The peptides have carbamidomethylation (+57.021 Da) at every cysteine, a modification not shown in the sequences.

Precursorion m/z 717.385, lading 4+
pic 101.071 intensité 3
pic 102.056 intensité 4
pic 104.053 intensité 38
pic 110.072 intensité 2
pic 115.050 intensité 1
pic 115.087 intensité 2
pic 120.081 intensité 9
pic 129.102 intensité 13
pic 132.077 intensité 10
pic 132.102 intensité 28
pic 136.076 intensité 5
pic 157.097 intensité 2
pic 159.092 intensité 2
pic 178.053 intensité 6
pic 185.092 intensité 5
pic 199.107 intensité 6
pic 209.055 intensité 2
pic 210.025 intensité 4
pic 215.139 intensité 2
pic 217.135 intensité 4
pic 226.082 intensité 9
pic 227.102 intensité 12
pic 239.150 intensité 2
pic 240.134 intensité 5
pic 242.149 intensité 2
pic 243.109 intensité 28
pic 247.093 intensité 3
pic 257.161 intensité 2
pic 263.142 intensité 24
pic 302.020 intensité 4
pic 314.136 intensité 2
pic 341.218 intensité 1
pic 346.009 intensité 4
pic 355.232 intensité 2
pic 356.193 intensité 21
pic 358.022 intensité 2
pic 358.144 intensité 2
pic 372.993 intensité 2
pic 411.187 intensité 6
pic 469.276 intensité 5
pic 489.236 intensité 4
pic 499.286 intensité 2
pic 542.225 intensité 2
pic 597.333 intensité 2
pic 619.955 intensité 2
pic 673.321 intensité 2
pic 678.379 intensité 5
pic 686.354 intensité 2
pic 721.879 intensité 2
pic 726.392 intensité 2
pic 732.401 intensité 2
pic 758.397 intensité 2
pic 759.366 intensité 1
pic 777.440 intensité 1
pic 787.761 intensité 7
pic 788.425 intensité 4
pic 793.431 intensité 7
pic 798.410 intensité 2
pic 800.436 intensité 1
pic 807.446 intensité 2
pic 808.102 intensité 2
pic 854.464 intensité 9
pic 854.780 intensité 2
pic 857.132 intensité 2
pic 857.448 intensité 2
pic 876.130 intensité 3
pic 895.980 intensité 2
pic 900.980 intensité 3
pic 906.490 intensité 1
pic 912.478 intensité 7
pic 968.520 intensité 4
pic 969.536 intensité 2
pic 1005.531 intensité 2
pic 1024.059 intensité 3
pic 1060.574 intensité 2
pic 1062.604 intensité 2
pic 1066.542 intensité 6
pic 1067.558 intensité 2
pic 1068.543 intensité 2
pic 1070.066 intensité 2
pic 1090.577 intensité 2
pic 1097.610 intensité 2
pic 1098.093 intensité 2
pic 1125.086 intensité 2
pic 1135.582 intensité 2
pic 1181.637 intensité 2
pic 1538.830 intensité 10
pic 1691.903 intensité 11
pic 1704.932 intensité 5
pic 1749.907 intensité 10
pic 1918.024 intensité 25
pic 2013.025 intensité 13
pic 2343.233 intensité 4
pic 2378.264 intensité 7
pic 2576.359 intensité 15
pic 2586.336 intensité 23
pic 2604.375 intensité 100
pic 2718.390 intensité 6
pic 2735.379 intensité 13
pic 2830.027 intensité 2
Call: NQLLQKEPDLRLENVQKFPSPEMI
Confidence in the match: high
Other contenders: none found
Chemical formula: C127H208N34O39S; Calculated mass: 2865.5059 Da; Backbone bonds with an ion: 13 of 23; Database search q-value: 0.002; From protein: Secretogranin-2 (Scg2, Q03517); Protein's organism: Mus musculus; Stretches of unproven order: N1-Q2, K6-E7, P8-D9, L10-N14, Q16-K17, P19-S20, P21-E22
Peak assignments:
- 101.071: imm Q
- 102.056: imm E
- 104.053: imm M
- 120.081: imm F
- 132.102: y1
- 157.097: internal-PS-28
- 185.092: internal-PS
- 199.107: internal-EP-28
- 226.082: b2-17
- 227.102: internal-EP
- 242.149: internal-QL
- 243.109: b2
- 257.161: internal-QK
- 263.142: y2
- 314.136: internal-SPE
- 355.232: internal-QLL
- 356.193: b3
- 358.144: internal-PEM
- 411.187: internal-PSPE
- 469.276: b4
- 489.236: y4
- 499.286: internal-LQKE
- 542.225: internal-PSPEM
- 597.333: b5
- 673.321: y6
- 793.431: b20(3+)
- 854.464: b7
- 895.980: b15(2+)
- 900.980: y15(2+)
- 912.478: b23(3+)
- 1024.059: b17(2+)
- 1066.542: b9
- 1097.610: b18(2+)
- 1135.582: y19(2+)
- 1691.903: b14
- 2013.025: y17
- 2378.264: b20
- 2586.336: b22-18
- 2604.375: b22
- 2718.390: b23-17
- 2735.379: b23

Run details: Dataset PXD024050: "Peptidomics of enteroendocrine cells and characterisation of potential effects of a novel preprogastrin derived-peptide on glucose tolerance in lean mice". Biological source: Mus musculus. The peptides were not produced by a protease digestion step. Note that the instrument was Q Exactive.